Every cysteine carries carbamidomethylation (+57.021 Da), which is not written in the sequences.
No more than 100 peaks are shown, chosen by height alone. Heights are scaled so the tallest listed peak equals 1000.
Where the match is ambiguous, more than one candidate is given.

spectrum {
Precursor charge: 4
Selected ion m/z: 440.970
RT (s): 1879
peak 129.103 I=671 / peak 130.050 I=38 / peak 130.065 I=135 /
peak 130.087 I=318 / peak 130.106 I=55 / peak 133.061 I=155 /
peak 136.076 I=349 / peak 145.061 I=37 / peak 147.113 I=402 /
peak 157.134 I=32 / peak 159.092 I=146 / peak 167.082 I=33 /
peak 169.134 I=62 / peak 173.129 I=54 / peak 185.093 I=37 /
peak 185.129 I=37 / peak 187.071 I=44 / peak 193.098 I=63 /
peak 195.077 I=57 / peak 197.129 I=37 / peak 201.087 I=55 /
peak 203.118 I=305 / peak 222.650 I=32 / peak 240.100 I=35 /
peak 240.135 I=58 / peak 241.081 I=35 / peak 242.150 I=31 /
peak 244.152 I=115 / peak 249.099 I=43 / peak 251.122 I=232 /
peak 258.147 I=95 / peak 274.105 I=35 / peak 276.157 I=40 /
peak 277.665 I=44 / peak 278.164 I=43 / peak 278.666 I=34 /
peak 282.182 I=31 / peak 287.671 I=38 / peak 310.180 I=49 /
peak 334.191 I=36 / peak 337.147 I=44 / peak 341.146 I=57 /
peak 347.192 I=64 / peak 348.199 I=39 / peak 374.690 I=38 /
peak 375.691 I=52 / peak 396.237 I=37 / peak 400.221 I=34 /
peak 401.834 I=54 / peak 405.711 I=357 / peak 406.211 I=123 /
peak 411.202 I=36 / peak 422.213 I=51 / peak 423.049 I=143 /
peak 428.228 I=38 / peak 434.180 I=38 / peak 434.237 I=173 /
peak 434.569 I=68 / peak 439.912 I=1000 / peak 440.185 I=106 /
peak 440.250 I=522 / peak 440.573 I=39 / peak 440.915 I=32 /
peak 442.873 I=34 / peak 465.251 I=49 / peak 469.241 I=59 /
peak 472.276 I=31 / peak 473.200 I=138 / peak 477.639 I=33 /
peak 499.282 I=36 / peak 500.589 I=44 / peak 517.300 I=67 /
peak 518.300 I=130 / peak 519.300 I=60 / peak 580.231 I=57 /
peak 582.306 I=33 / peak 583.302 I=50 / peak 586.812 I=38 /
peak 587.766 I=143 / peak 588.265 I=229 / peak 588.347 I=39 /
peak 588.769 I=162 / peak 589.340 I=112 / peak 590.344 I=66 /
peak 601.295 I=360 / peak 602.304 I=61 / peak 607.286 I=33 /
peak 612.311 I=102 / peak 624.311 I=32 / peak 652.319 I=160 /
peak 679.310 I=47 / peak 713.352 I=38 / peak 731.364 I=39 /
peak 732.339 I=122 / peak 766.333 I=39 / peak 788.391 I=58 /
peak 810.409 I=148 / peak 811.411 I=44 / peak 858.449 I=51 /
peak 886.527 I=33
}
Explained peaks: 129.103 [y1-H2O], 130.087 [y1-NH3], 136.076 [imm(Y)], 147.113 [y1], 193.098 [b4-NH3²⁺], 258.147 [b5²⁺], 274.105 [int SEG], 276.157 [y2], 405.711 [y7²⁺], 406.211 [y7²⁺ 13C], 612.311 [y5], 713.352 [y6], 731.364 [b7], 788.391 [b8], 810.409 [y7], 811.411 [y7 13C]
Match: ASRSLSEGYPTAQHEK (confidence 99%)
Formula: C74H117N23O27
Explained intensity: 28%
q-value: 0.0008
Protein match: Very long-chain specific acyl-CoA dehydrogenase, mitochondrial (Acadvl, P50544)
Neutral mass: 1759.851 Da
Residues the ladder does not order: A1-L5, S6-E7, A12-H14

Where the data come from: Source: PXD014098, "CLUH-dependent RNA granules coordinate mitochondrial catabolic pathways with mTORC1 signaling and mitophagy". The sample analysed here came from Mus musculus. Sample conditions: material: primary hepatocytes; genotype: liver-specific Cluh knockout. Protein cleavage by trypsin. Fragmentation: HCD; instrument: Q Exactive.